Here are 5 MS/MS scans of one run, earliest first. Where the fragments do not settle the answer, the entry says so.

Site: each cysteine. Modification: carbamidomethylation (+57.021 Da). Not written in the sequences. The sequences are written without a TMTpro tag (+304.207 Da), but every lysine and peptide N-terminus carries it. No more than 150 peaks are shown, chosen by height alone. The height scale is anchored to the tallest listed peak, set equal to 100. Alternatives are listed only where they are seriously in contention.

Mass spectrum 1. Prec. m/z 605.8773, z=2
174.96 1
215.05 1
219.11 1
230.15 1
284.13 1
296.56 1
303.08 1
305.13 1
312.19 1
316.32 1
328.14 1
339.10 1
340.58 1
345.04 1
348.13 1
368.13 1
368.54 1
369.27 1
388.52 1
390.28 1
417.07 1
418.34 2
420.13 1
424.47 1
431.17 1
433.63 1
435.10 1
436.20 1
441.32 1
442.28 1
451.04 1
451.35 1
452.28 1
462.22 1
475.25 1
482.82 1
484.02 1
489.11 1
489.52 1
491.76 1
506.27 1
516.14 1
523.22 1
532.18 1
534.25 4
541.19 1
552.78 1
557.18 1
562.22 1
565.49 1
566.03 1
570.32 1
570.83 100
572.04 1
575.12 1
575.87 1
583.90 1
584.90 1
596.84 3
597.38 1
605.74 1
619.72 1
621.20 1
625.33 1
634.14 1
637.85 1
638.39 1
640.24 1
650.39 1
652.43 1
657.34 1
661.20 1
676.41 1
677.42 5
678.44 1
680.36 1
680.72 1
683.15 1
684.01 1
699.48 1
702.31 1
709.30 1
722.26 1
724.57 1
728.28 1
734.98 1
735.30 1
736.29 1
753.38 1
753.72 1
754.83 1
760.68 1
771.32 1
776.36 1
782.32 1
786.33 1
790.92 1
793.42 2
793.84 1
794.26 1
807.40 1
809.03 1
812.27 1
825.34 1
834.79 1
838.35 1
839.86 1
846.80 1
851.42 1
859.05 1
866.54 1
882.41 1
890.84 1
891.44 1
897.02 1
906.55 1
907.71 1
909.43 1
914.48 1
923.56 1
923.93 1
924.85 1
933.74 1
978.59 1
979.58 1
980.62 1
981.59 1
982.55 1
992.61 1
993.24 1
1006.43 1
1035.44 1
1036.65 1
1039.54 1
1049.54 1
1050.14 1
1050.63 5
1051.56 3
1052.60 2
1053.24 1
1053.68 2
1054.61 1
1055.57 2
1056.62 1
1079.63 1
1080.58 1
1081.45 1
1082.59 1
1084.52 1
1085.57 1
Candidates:
1. IAYTLGLR [0.90]
Formula: C50[13C]7H96N12[15N]2O14 | Intensity explained: 2% | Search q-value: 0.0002 | Stretches of unproven order: I1-R8
Labelled peaks:
ion	m/z
prec-H2O++	596.84

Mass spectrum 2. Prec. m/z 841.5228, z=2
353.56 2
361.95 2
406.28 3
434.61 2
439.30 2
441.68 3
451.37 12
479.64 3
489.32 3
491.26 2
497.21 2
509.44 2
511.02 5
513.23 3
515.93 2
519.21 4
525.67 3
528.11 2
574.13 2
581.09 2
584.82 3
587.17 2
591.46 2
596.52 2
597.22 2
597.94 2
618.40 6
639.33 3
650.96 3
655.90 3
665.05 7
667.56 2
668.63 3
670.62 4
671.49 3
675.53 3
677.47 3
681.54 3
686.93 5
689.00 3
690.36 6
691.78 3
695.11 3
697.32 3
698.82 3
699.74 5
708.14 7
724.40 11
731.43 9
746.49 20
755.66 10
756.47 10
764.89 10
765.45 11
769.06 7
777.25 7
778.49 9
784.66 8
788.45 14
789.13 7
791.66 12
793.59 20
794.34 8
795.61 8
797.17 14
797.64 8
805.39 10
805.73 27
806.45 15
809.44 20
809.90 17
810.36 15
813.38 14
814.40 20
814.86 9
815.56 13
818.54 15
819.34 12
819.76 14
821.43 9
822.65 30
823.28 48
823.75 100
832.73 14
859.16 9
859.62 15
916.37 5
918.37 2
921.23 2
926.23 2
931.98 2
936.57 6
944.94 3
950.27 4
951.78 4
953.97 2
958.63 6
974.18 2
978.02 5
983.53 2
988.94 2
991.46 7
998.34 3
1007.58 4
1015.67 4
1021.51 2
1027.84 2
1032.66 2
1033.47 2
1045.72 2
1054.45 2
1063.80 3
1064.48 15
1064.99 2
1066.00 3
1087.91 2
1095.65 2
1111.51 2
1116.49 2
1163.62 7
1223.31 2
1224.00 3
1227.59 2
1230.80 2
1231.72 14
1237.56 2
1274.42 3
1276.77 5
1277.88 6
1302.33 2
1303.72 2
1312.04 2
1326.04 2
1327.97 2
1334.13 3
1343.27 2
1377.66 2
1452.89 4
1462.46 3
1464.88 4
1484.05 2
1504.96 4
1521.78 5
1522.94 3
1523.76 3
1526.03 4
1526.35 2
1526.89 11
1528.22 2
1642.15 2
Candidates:
1. TLVGAVLGTDK [0.60]
2. TLVGALVGTDK [0.30]
Labelled peaks, taking the likeliest candidate:
ion	m/z
b1	406.28
y1	451.37
b2	519.21
b3	618.40
y3	667.56
b4	675.53
y4	724.40
b5	746.49
prec-H2O++	832.73
y6	936.57
b7	958.63
y7	1007.58
b8	1015.67
y8	1064.48
y9	1163.62
b10	1231.72
y10	1276.77

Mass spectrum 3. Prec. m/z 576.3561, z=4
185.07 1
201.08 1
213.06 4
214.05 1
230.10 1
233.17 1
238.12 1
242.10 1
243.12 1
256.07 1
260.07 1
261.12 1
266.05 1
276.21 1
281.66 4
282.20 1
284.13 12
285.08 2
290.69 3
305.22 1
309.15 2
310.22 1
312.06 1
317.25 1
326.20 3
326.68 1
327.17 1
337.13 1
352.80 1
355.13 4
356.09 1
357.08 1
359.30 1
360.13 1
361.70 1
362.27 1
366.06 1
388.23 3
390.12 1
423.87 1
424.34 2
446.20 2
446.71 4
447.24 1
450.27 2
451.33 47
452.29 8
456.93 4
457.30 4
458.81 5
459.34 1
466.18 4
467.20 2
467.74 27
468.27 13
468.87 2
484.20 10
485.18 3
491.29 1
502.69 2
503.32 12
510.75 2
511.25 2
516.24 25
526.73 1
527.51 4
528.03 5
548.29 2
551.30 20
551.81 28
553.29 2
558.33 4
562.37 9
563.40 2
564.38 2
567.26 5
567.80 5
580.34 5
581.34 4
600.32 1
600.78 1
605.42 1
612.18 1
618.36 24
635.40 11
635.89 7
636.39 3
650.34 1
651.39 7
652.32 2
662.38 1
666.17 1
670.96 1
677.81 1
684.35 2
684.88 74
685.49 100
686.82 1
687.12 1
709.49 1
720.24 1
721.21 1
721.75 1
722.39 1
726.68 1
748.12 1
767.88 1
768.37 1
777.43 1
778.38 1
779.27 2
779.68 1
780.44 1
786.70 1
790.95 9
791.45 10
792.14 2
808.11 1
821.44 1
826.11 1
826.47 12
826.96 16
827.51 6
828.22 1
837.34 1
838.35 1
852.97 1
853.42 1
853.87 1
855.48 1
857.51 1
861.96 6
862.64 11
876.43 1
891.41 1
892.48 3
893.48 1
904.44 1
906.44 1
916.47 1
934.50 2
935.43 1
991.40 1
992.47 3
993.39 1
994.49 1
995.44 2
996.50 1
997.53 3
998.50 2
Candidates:
1. LRDLVILAAVPDAAEK [0.99]
Formula: C92[13C]14H182N22[15N]4O29 | Intensity explained: 32% | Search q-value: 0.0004 | Stretches of unproven order: L1-A9, P11-D12
Labelled peaks:
ion	m/z
y2++	290.69
y3++	326.20
y1	451.33
y1 13C	452.29
y6++	467.74
y2-H2O	562.37
y2	580.34
b9++	635.40
y3	651.39
y3 13C	652.32
b10++	684.88
b12++	791.45
b13++	826.96

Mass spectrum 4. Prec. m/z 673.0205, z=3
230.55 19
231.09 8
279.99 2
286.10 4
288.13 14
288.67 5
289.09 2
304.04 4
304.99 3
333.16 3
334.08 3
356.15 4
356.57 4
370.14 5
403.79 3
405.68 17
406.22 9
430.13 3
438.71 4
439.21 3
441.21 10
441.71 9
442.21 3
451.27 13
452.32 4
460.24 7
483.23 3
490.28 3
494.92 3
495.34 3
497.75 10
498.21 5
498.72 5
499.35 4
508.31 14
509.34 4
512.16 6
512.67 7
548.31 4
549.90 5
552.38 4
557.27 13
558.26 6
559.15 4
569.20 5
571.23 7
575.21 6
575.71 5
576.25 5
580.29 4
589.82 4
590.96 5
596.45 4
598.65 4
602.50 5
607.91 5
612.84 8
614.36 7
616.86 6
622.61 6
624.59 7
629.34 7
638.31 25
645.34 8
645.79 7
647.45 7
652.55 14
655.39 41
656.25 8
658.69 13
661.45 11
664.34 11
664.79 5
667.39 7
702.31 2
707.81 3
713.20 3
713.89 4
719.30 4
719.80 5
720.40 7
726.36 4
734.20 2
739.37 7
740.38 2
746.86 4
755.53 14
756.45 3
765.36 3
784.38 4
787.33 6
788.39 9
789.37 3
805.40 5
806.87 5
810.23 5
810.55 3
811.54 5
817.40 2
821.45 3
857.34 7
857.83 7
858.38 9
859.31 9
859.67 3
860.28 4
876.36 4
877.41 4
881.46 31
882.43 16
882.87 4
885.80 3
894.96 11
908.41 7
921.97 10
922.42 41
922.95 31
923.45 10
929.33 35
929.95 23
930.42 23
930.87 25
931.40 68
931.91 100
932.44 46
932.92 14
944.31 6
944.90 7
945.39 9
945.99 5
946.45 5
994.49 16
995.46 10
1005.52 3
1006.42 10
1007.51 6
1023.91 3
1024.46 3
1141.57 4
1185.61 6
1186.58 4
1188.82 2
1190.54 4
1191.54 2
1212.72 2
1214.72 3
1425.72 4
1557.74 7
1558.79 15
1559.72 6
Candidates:
1. TWFAALFATEDRER [0.99]
Formula: C86[13C]7H138N22[15N]2O26 | Intensity explained: 22% | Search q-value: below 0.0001 | Stretches of unproven order: T9-E10, R12-E13
Labelled peaks:
ion	m/z
y3++	230.55
y4++	288.13
b1	406.22
b5++	441.21
y3	460.24
b6++	497.75
y4-H2O	557.27
y4	575.21
b3	739.37
b3 13C	740.38
y6-NH3	788.39
y6-NH3 13C	789.37
y6	805.40
b4	810.55
y7-H2O	858.38
y7-NH3	859.31
y7	876.36
b5	881.46
b5 13C	882.43
b13++	922.42
b6	994.49
b6 13C	995.46
y8-NH3	1006.42
y8-NH3 13C	1007.51
b7	1141.57
b8	1212.72
y12	1425.72
b11	1557.74

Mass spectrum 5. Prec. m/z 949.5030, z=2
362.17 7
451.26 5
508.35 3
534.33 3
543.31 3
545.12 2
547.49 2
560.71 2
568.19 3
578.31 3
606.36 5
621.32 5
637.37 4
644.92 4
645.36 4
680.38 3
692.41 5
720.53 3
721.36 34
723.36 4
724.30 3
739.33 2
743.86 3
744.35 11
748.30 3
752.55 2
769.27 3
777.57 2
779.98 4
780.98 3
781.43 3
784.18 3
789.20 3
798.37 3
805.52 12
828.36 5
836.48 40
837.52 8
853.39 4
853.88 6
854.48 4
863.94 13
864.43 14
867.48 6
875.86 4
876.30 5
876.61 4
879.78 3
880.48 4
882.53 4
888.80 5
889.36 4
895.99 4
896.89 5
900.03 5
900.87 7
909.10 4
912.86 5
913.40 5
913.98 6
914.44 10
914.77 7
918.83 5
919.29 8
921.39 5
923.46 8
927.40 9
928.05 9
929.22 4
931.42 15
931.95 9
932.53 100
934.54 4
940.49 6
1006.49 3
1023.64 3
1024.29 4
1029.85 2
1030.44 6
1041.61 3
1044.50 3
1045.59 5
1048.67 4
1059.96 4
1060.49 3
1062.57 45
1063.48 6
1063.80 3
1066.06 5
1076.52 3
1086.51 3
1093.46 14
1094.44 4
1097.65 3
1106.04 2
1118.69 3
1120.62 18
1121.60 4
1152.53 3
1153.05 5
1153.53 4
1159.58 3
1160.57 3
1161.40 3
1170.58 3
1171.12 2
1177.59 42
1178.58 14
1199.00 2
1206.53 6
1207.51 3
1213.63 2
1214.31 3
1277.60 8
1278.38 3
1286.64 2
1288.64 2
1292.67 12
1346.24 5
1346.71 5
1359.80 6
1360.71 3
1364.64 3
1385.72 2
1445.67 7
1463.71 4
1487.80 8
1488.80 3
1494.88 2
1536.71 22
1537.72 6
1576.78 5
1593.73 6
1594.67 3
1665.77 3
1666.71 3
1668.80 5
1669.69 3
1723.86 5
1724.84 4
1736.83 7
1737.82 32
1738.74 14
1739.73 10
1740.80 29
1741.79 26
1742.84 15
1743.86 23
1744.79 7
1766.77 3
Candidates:
1. GPFDDQELASVIFR [0.99]
Formula: C80[13C]7H133N19[15N]2O26 | Intensity explained: 32% | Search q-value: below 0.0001 | Stretches of unproven order: P2-F3
Labelled peaks:
ion	m/z
b1	362.17
y4	534.33
a3	578.31
b3	606.36
y5	621.32
y6	692.41
b4	721.36
y7	805.52
b5	836.48
b5 13C	837.52
y8	934.54
y9-NH3	1045.59
y9	1062.57
y9 13C	1063.48
b7-NH3	1076.52
b7	1093.46
b7 13C	1094.44
y10-H2O	1159.58
y10-NH3	1160.57
y10	1177.59
y10 13C	1178.58
b8	1206.53
b8 13C	1207.51
b9	1277.60
y11	1292.67
b10-H2O	1346.71
b10	1364.64
b11-H2O	1445.67
b11	1463.71
y13	1536.71
y13 13C	1537.72
b12	1576.78
b13	1723.86
b13 13C	1724.84

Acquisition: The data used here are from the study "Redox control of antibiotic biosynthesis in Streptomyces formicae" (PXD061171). The biological material was derived from Streptomyces formicae. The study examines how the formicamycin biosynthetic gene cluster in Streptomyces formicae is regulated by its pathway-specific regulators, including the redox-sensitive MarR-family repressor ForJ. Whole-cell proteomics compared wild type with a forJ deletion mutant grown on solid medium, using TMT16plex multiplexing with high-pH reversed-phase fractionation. Conditions of this sample: material: whole-cell biomass; medium: SFM agar; time: 5 days growth. Digestion: trypsin. For these measurements the instrument was Orbitrap Eclipse and fragmentation was done by CID. Fragments were measured at unit resolution, so match them within 0.5 m/z.